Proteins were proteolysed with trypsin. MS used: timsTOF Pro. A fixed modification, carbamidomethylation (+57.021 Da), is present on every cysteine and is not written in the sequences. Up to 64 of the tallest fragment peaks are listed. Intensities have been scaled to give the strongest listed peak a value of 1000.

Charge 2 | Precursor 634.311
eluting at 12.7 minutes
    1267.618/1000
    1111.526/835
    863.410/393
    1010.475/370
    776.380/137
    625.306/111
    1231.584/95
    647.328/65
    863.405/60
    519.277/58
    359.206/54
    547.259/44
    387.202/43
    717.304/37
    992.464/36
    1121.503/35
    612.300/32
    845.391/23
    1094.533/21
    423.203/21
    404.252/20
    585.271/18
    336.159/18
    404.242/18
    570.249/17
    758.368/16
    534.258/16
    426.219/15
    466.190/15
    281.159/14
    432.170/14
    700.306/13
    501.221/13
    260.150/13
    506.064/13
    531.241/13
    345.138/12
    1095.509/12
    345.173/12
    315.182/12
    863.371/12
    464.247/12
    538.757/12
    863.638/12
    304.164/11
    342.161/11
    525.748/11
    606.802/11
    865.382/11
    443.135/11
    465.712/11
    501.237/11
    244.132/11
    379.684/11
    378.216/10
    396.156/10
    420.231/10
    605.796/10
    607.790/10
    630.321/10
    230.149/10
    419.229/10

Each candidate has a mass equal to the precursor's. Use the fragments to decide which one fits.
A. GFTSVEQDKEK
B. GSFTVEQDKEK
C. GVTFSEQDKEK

C
Matches among the b and y ions: 7 for A, 7 for B and 10 for C.

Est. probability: 99%
Peaks accounted for: 230.149: a3 | 345.138: SEQ internal | 379.684: y6-H2O^2+ | 387.202: b4-H2O | 404.252: y3 | 423.203: y7-H2O^2+ | 519.277: y4 | 547.259: y9-H2O^2+ | 605.796: y10^2+ | 625.306: precursor-H2O^2+ | 630.321: y5-NH3 | 647.328: y5 | 758.368: y6-H2O | 776.380: y6 | 845.391: y7-H2O | 863.410: y7 | 992.464: b9 | 1010.475: y8 | 1111.526: y9 | 1121.503: b10 | 1267.618: precursor